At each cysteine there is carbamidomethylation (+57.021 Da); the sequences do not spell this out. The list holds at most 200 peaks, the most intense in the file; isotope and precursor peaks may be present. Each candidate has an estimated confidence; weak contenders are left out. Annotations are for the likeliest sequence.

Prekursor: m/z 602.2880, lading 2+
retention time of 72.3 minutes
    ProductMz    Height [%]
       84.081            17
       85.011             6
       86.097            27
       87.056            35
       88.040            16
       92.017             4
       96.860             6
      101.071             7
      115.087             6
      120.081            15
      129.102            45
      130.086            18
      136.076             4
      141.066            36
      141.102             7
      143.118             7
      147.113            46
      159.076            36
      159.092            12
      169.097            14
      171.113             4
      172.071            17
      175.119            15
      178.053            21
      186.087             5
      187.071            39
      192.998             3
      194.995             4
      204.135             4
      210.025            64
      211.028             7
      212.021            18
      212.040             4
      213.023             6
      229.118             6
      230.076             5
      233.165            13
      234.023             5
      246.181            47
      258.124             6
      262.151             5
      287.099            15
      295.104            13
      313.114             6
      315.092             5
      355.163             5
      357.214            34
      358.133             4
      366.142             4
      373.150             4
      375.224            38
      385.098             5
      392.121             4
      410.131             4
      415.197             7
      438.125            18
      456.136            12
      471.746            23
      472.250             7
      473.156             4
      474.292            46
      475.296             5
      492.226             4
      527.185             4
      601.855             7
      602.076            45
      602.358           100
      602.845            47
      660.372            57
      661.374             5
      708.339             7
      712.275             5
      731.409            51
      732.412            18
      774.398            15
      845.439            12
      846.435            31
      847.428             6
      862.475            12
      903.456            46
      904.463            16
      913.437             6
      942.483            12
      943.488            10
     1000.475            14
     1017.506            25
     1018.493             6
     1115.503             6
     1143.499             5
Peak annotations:
147.113	y1 +K
246.181	y2 +V
375.224	y3 +E
474.292	y4 +V
660.372	y5 +W
731.409	y6 +A
846.435	y7 +D
903.456	y8 +G
1017.506	y9 +N
187.071	b2 +AD
358.133	b4 +NG
129.102	y1-H2O
130.086	y1-NH3
357.214	y3-H2O
1000.475	y9-NH3
1115.503	y10-NH3
456.136	b5-NH3
712.275	b7-H2O
159.076	a2
172.071	internal NG
229.118	internal VE
230.076	internal DN
258.124	internal AW
287.099	internal DNG
373.150	internal DAW
415.197	internal WVE
84.081	immonium K-NH3
87.056	immonium N
88.040	immonium D
159.092	immonium W
475.296	y4 13C
661.374	y5 13C
732.412	y6 13C
904.463	y8 13C
Candidate: ADNGDAWVEVK
Confidence: near certain
PTMs: none
Calculated mass: 1202.5568 Da
Mass error: +3.9 ppm
Explained intensity: 52%
Bonds covered: 9 of 10
From protein: Chaperone protein DnaK (dnaK, Q9HV43)
Protein's organism: Pseudomonas aeruginosa
Measured neutral mass: 1202.561 Da

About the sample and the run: The sample derives from Pseudomonas aeruginosa PAO1. Sample conditions: strain: PAO1; material: cell lysate; medium: iron-starvation medium. The proteins underwent trypsin digestion. The measurements were made on Q Exactive.